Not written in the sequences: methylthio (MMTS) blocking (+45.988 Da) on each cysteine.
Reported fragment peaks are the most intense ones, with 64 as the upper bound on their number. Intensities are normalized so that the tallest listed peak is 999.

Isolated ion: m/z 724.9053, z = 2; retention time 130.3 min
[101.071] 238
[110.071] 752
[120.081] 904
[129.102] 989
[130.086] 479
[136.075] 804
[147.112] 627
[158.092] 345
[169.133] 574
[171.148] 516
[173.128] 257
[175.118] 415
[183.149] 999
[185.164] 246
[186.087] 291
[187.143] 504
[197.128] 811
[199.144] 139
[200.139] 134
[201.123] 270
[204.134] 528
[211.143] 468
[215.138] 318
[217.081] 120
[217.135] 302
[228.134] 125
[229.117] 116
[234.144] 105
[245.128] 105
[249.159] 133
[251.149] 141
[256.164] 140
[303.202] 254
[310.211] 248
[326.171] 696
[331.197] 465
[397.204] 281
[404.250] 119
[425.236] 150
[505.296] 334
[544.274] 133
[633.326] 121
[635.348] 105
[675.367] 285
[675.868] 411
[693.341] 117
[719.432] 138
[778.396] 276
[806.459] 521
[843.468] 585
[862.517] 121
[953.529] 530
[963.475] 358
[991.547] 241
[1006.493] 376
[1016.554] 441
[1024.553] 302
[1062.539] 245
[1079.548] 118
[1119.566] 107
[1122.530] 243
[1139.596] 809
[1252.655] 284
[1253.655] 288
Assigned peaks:
147.112 y1 +K
204.134 y2 +G
303.202 y3 +V
404.250 y4 +T
505.296 y5 +T
719.432 y7 +TL
806.459 y8 +S
953.529 y9 +F
1139.596 y11 +DA
675.367 y13++ +PL
197.128 b2 +VP
310.211 b3 +L
425.236 b4 +D
129.102 y1-H2O
130.086 y1-NH3
169.133 a2
326.171 internal PLD
397.204 internal PLDA
544.274 internal PLDAF
120.081 imm. F
675.868 y13++ 13C
Candidate sequences:
- VPLDAFSTLTTVGK 99%
Mods: none
Monoisotopic mass: 1447.7922 Da
Explained intensity: 43%
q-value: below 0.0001
Source protein: pH-response regulator protein palF/RIM8 (RIM8, P53179)
Organism: Saccharomyces cerevisiae

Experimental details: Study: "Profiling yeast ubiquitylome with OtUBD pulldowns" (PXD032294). Sample source (organism): Saccharomyces cerevisiae. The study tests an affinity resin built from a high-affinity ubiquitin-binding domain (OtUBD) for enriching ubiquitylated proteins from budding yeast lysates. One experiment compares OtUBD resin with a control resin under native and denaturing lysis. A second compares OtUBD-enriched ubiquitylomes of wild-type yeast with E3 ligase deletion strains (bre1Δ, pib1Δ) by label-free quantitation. The sample: material: whole cell lysate, affinity pulldown eluate; medium: YPD; time: mid-exponential phase. Digested with trypsin. Instrument = Q Exactive.